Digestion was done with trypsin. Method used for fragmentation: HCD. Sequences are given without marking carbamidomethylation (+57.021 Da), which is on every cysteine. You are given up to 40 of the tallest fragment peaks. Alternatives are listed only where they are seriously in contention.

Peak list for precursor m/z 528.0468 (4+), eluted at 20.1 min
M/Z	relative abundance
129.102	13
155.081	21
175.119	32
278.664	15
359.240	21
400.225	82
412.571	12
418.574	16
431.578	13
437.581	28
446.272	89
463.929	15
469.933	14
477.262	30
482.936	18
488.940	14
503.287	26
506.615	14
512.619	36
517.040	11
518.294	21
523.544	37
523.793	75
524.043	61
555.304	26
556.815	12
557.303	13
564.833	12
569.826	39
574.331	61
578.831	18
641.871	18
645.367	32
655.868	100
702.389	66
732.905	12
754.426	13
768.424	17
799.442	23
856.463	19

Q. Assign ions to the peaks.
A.
m/z 175.12: y1
m/z 359.24: y3
m/z 446.27: y4
m/z 574.33: y5
m/z 645.37: y6
m/z 702.39: y7
m/z 799.44: y8
m/z 400.23: y8 2+
m/z 856.46: y9
m/z 477.26: y10 2+
m/z 278.66: b6 2+
m/z 578.83: b11 2+
m/z 418.57: b12 3+
m/z 655.87: b13 2+
m/z 437.58: b13 3+
m/z 469.93: b14 3+
m/z 732.91: b15 2+
m/z 488.94: b15 3+
m/z 768.42: b16 2+
m/z 512.62: b16 3+
m/z 555.30: b17 3+
m/z 557.30: y5-NH3
m/z 569.83: b11-H2O 2+
m/z 523.54: precursor-H2O 4+
m/z 523.79: precursor-NH3 4+
m/z 155.08: int PG
m/z 524.04: precursor-NH3 4+ isotope

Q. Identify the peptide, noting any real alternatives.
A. LRATGGNRTKTPGPGAQSALR
Certainty: almost certain

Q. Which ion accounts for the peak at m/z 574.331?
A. m/z 574.331 is identified as y5, representing the last 5 residues (QSALR), charge 1+.